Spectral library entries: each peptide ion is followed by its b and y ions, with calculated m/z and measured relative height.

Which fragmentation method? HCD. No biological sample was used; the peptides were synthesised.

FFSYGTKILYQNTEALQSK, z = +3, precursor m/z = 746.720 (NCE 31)
[147.113,13.1] y1
[234.145,52.4] y2
[295.144,100.0] b2
[362.203,41.0] y3
[382.176,32.8] b3
[475.287,27.9] y4
[546.325,54.1] y5
[675.367,41.0] y6
[731.872,1.6] b12²⁺
[768.425,14.8] y13²⁺
[776.415,36.1] y7
[818.949,6.6] y14²⁺
[831.404,6.6] b7
[847.460,29.5] y15²⁺
[890.458,55.8] y8
[928.991,24.6] y16²⁺
[944.488,18.0] b8
[972.507,82.0] y17²⁺
[1018.516,32.8] y9
[1046.042,1.6] y18²⁺
[1057.572,14.8] b9
[1181.580,41.0] y10
[1220.635,8.2] b10
[1294.664,36.1] y11
[1348.694,1.6] b11
[1407.748,14.8] y12

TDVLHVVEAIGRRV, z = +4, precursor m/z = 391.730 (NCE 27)
[217.082,14.0] b2
[283.650,2.0] b5²⁺
[316.150,3.0] b3
[336.219,12.0] y6²⁺
[379.228,100.0] y10³⁺
[400.741,22.0] y7²⁺
[416.923,59.0] y11³⁺
[449.945,33.0] y12³⁺
[450.275,79.0] y8²⁺
[482.944,4.0] b13³⁺
[488.288,81.0] y13³⁺
[499.809,89.0] y9²⁺
[566.293,3.0] b5
[568.338,91.0] y10²⁺
[624.880,52.0] y11²⁺

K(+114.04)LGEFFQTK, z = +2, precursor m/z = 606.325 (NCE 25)
[147.113,4.0] y1
[248.160,10.0] y2
[356.229,30.0] b2
[376.219,4.0] y3
[413.251,4.0] b3
[523.287,7.0] y4
[542.293,7.0] b4
[670.356,13.0] y5
[689.362,5.0] b5
[799.398,5.0] y6
[836.430,5.0] b6
[856.420,100.0] y7
[964.489,8.0] b7
[969.504,13.0] y8
[1065.536,4.0] b8

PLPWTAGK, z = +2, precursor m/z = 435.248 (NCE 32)
[147.113,4.0] y1
[204.134,12.0] y2
[211.144,26.0] b2
[275.171,17.0] y3
[330.179,38.0] y6²⁺
[376.219,46.0] y4
[562.298,23.0] y5
[659.351,100.0] y6
[772.435,6.0] y7

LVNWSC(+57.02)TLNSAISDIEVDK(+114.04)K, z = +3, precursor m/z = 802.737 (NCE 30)
[147.113,7.0] y1
[213.160,45.0] b2
[327.203,36.0] b3
[389.251,49.0] y2
[504.278,35.0] y3
[513.282,7.0] b4
[524.269,4.0] y8²⁺
[580.812,9.0] y9²⁺
[600.314,4.0] b5
[603.346,34.0] y4
[732.389,55.0] y5
[760.345,4.0] b6
[845.473,25.0] y6
[861.392,6.0] b7
[903.949,6.0] y15²⁺
[947.465,11.0] y16²⁺
[960.500,32.0] y7
[974.476,8.0] b8
[1040.504,7.0] y17²⁺
[1047.532,100.0] y8
[1088.519,6.0] b9
[1097.526,8.0] y18²⁺
[1160.616,31.0] y9
[1175.551,6.0] b10
[1231.653,12.0] y10
[1246.589,5.0] b11
[1318.685,12.0] y11
[1432.728,8.0] y12